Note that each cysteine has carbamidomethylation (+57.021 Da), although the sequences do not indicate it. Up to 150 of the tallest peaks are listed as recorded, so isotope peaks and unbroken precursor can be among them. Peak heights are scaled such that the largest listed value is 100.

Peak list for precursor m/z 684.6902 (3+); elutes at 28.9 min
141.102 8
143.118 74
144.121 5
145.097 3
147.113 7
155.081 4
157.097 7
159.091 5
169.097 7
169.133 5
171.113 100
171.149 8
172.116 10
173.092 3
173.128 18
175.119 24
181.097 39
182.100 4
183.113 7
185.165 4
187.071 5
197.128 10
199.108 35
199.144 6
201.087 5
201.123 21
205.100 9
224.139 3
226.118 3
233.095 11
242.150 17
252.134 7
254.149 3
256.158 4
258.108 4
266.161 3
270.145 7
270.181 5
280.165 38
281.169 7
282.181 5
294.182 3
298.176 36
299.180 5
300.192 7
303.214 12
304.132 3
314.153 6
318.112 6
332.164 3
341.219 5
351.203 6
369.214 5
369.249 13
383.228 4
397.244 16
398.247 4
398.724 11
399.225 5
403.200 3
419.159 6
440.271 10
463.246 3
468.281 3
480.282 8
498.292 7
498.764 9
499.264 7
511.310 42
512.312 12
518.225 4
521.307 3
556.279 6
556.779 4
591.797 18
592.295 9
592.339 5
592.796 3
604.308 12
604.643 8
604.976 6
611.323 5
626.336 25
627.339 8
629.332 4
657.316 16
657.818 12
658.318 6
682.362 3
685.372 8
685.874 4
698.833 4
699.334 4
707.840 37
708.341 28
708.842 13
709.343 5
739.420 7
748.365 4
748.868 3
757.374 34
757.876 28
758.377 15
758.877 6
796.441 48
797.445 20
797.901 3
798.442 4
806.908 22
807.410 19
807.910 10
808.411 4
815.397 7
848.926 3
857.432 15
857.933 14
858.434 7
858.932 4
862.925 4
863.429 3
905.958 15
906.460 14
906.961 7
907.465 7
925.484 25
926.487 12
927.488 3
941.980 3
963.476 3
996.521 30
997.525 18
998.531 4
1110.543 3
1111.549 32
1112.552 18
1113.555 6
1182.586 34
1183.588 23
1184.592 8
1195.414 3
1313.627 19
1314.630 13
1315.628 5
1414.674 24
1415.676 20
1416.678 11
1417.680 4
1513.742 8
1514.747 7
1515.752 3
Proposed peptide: GLAPTVVTMADAEGLDAHKR
ID confidence: 99%
Lower-ranked matches: nothing close
PTMs: none
Monoisotopic mass: 2051.0470 Da
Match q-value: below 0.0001
Taxon: Aliivibrio salmonicida
Neutral mass: 2051.049 Da
Order taken from the database: G1-L2, G14-L15
Peak labels:
y1 +R 175.119
y2 +K 303.214
y3 +H 440.271
y4 +A 511.310
y4²⁺ 256.158
y5 +D 626.336
y7 +GL 796.441
y7²⁺ 398.724
y8 +E 925.484
y8²⁺ 463.246
y9 +A 996.521
y9²⁺ 498.764
y10 +D 1111.549
y10²⁺ 556.279
y11 +A 1182.586
y11²⁺ 591.797
y12²⁺ +M 657.316
y13 +T 1414.674
y13²⁺ 707.840
y14 +V 1513.742
y14²⁺ 757.374
y15²⁺ +V 806.908
y16²⁺ +T 857.432
y17²⁺ +P 905.958
y17³⁺ 604.308
b2 +GL 171.113
b3 +A 242.150
y13-H2O²⁺ 698.833
y13-NH3²⁺ 699.334
y14-H2O²⁺ 748.365
y15-H2O²⁺ 797.901
b3-H2O 224.139
b6-H2O 521.307
a2 143.118
internal AP-CO 141.102
internal AP 169.097
internal VV-CO 171.149
internal AE-CO 173.092
internal TV-CO 173.128
internal PT-H2O 181.097
internal TV-H2O 183.113
internal AD 187.071
internal PT 199.108
internal VV 199.144
internal AE 201.087
internal TV 201.123
internal TM-CO 205.100
internal TM 233.095
internal APT-H2O 252.134
internal ADA 258.108
internal HK 266.161
internal APT 270.145
internal PTV-H2O 280.165
internal LAP 282.181
internal PTV 298.176
internal TVV 300.192
internal TMA 304.132
internal VTM-H2O 314.153
internal MAD 318.112
internal VTM 332.164
internal APTV 369.214
internal LAPT 383.228
internal PTVV 397.244
internal VTMA 403.200
internal TMAD 419.159
internal PTVVT 498.292
internal PTVVTM 629.332
a2 isotope 144.121
b2 isotope 172.116
internal PT-H2O isotope 182.100
internal PTV-H2O isotope 281.169
internal PTV isotope 299.180
internal PTVV isotope 398.247
y7²⁺ isotope 399.225
y9²⁺ isotope 499.264
y4 isotope 512.312
y10²⁺ isotope 556.779
y11²⁺ isotope 592.295
y11²⁺ 2nd isotope 592.796
y17³⁺ isotope 604.643
y17³⁺ 2nd isotope 604.976
y5 isotope 627.339
y12²⁺ isotope 657.818
y12²⁺ 2nd isotope 658.318
y13²⁺ isotope 708.341
y13²⁺ 2nd isotope 708.842
y13²⁺ 3rd isotope 709.343
y14-H2O²⁺ isotope 748.868
y14²⁺ isotope 757.876
y14²⁺ 2nd isotope 758.377
y14²⁺ 3rd isotope 758.877
y7 isotope 797.445
y7 2nd isotope 798.442
y15²⁺ isotope 807.410
y15²⁺ 2nd isotope 807.910
y15²⁺ 3rd isotope 808.411
y16²⁺ isotope 857.933
y16²⁺ 2nd isotope 858.434
y16²⁺ 3rd isotope 858.932
y17²⁺ isotope 906.460
y17²⁺ 2nd isotope 906.961
y17²⁺ 3rd isotope 907.465
y8 isotope 926.487
y8 2nd isotope 927.488
y9 isotope 997.525
y9 2nd isotope 998.531
y10 isotope 1112.552
y10 2nd isotope 1113.555
y11 isotope 1183.588
y11 2nd isotope 1184.592
y13 isotope 1415.676
y13 2nd isotope 1416.678
y13 3rd isotope 1417.680
y14 isotope 1514.747
y14 2nd isotope 1515.752

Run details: Sample organism: Aliivibrio salmonicida LFI1238. The sample: strain: LFI1238; medium: minimal medium with 1% beta-chitin as sole carbon source; time: mid-exponential phase. The protease here was trypsin. Fragment spectra were generated by HCD and measured on Q Exactive.